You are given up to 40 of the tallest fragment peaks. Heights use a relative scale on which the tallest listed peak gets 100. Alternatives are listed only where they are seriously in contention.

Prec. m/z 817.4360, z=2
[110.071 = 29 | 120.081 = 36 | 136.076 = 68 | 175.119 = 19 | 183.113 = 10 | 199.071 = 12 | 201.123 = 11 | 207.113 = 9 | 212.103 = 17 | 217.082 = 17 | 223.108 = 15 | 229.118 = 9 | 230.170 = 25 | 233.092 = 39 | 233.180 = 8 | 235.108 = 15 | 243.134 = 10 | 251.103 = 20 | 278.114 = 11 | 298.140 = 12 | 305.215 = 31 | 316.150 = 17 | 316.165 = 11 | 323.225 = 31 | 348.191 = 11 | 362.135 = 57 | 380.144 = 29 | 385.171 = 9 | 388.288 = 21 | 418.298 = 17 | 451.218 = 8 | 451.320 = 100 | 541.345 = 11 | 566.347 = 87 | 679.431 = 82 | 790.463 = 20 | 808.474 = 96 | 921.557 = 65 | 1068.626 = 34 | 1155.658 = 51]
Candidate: YSEVSFLELDK(tmtpro) (prob. 99%)
PTMs: a TMTpro tag on K11; Monoisotopic mass: 1632.8571 Da; Precursor mass error: +0.2 ppm; Explained intensity: 81%; Backbone bonds with an ion: 9 of 10; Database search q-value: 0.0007; Residues whose order the peaks leave open: Y1-S2
Fragment matches:
451.320: y1
566.347: y2
679.431: y3
808.474: y4
921.557: y5
1068.626: y6
1155.658: y7
251.103: b2
380.144: b3
790.463: y4-H2O
233.092: b2-H2O
362.135: b3-H2O
223.108: a2
199.071: internal SE-H2O
201.123: internal EV-CO
207.113: internal SF-CO
217.082: internal SE
229.118: internal EV
235.108: internal SF
243.134: internal LE
298.140: internal SEV-H2O
316.150: internal SEV
348.191: internal SFL
120.081: imm(F)
136.076: imm(Y)
305.215: tag ion

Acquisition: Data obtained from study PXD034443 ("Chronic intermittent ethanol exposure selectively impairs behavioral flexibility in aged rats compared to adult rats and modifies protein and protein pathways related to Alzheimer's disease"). Origin (species): Rattus norvegicus. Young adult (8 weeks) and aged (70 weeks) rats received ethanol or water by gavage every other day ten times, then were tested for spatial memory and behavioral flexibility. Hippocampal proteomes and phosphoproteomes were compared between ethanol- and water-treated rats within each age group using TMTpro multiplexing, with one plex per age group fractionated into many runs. The sample was digested using trypsin. For these measurements the instrument was Q Exactive HF.